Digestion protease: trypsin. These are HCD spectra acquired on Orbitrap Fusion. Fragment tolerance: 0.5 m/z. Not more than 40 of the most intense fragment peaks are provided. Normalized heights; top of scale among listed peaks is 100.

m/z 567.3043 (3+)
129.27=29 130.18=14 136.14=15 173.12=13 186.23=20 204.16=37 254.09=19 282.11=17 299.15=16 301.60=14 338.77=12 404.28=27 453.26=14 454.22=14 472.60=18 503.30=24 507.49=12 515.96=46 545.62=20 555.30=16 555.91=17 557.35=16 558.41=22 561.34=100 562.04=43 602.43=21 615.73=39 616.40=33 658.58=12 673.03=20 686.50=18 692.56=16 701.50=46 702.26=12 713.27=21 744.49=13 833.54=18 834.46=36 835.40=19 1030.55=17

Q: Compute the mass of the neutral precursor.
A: 1698.891 Da, from (m/z − 1.00728) × 3.

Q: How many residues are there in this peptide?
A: Residues: 17.

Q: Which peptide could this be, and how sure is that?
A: QGIGNVTGNDKLVAEGK
Conf.: secure

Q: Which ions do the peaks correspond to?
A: {"186.23": "b2 or y2-H2O", "204.16": "y2", "282.11": "b3-NH3", "299.15": "b3", "404.28": "y4", "453.26": "b5-NH3", "503.30": "y5", "515.96": "y10^2", "557.35": "y11-H2O^2", "561.34": "parent-H2O^3", "615.73": "y12^2", "616.40": "y6", "673.03": "y13^2", "692.56": "y14-H2O^2", "701.50": "y14^2", "744.49": "y7", "1030.55": "y10"}